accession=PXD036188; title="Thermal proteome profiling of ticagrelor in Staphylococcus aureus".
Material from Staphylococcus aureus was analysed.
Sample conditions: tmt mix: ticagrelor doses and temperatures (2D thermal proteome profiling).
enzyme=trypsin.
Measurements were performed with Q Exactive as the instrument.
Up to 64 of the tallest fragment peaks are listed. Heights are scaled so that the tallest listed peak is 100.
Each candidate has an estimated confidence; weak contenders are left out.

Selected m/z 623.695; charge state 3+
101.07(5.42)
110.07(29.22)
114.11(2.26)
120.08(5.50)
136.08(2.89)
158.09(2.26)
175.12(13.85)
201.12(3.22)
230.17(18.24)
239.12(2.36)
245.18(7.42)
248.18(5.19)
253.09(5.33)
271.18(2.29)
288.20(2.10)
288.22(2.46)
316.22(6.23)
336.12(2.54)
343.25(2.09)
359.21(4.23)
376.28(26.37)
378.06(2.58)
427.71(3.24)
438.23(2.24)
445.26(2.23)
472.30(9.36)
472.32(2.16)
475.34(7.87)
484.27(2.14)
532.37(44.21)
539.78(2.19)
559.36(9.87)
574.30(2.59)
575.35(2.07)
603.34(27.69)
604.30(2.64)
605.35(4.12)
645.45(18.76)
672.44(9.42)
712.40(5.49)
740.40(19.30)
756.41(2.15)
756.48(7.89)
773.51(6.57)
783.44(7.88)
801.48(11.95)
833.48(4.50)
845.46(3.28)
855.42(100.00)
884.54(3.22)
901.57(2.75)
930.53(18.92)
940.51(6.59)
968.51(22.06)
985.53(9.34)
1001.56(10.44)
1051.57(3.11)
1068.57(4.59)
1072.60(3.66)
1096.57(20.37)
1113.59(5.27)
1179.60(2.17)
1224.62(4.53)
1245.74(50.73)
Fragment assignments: 376.28 is y1 +K(+229.16) | 475.34 is y2 +V | 532.37 is y3 +G | 645.45 is y4 +I | 773.51 is y5 +Q | 901.57 is y6 +Q | 359.21 is b1 +(+229.16)-E | 472.30 is b2 +L | 603.34 is b3 +M | 740.40 is b4 +H | 855.42 is b5 +D | 968.51 is b6 +L | 1096.57 is b7 +Q | 1224.62 is b8 +Q | 756.48 is y5-NH3 | 884.54 is y6-NH3 | 539.78 is b7-H2O^2 | 604.30 is b8-NH3^2 | 575.35 is a3 | 712.40 is a4 | 940.51 is a6 | 1068.57 is a7 | 253.09 is internal HD | 101.07 is Q immonium | 110.07 is H immonium | 230.17 is tag ion
Candidates:
- (+229.16)-ELMHDLQQIGVK(+229.16) | 99%
PTMs: a TMT 6/10/11-plex tag on the N-terminus and a TMT 6/10/11-plex tag on K12
Calculated monoisotopic mass: 1868.0595 Da
Intensity explained: 63%
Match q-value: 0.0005
Neutral mass: 1868.063 Da
Stretches of unproven order: none